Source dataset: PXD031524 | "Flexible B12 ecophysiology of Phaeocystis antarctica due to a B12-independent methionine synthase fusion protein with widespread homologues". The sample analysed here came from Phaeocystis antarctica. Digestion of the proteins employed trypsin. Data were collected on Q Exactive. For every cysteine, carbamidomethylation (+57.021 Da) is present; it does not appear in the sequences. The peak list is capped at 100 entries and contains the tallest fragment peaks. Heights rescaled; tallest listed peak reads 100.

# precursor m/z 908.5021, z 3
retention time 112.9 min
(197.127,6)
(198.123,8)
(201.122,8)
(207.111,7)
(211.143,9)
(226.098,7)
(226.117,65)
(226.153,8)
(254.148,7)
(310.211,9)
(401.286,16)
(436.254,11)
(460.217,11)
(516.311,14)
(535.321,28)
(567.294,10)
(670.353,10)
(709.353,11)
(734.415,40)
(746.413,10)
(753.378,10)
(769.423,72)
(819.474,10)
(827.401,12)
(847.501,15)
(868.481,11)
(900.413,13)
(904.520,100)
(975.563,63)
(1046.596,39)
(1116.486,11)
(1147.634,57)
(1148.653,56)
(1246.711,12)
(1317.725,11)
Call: YAPQPLVVQGPGAGAAVTAAGIFADLIR
Probability correct: 90%
Mods: none
Monoisotopic mass: 2722.4806 Da
Precursor error: +1.4 ppm
Precursor neutral mass: 2722.484 Da
Residues whose order the peaks leave open: Y1-Q4, P5-L6, Q9-A16, F23-A24, L26-R28
Fragment matches:
* 401.286 = y3
* 516.311 = y4
* 734.415 = y6
* 847.501 = y7
* 904.520 = y8
* 975.563 = y9
* 1046.596 = y10
* 1147.634 = y11
* 1246.711 = y12
* 460.217 = b4
* 670.353 = b6
* 769.423 = b7
* 868.481 = b8
* 207.111 = a2
* 198.123 = int. PQ-CO
* 201.122 = int. VT
* 211.143 = int. PL
* 226.117 = int. PQ
* 310.211 = int. PLV
* 436.254 = int. PQPL
* 535.321 = int. PQPLV